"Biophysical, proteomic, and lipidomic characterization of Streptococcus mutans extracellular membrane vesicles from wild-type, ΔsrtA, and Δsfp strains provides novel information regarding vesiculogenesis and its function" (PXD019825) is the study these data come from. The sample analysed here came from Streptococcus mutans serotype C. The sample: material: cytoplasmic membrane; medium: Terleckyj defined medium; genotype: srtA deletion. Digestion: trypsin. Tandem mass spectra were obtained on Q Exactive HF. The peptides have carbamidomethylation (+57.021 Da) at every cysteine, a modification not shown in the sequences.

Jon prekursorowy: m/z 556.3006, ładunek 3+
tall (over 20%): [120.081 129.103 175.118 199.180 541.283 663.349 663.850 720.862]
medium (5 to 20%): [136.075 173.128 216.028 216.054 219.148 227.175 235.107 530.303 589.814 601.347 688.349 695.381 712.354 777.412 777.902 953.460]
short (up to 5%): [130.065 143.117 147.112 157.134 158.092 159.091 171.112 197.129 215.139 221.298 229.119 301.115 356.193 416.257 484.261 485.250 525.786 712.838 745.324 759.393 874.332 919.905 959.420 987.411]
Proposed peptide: not identified